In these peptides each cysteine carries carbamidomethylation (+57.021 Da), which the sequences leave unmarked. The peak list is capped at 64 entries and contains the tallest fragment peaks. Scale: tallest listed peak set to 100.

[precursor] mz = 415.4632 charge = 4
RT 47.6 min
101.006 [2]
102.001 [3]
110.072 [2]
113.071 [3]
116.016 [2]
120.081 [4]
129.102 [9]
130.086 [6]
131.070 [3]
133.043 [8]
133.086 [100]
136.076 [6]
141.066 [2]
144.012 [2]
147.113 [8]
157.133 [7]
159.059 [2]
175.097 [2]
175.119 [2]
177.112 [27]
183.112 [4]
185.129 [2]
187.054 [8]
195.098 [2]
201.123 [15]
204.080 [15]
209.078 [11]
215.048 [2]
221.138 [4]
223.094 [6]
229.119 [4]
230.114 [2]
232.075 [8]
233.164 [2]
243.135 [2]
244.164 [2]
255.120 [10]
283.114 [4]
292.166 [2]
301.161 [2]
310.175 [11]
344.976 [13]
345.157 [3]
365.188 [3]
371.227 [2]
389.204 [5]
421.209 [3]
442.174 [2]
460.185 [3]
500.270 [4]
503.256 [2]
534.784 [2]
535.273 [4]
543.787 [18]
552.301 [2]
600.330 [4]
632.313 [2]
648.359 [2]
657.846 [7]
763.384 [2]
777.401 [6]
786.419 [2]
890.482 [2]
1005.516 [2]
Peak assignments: 147.113 = y1 | 310.175 = y2 | 552.301 = y4 | 786.419 = y6 | 500.270 = y8++ | 543.787 = y9++ | 600.330 = y10++ | 657.846 = y11++ | 232.075 = b2 | 345.157 = b3 | 460.185 = b4 | 129.102 = y1-H2O | 130.086 = y1-NH3 | 292.166 = y2-H2O | 421.209 = y3-H2O | 535.273 = y4-NH3 | 534.784 = y9-H2O++ | 442.174 = b4-H2O | 133.043 = a1 | 204.080 = a2 | 301.161 = SGR internal | 110.072 = imm H | 136.076 = imm Y
Potential peptides:
#1 CALDISGRPHLEYK - almost certain
Calculated monoisotopic mass: 1657.8246 Da
Matched intensity: 32%
Cleavages seen: 9 of 13
Neutral mass: 1657.824 Da
Order not shown by the fragments: C1-A2, G7-R8, P9-H10, L11-E12

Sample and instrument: Digestion protease: trypsin. Fragmentation: HCD; instrument: Q Exactive HF.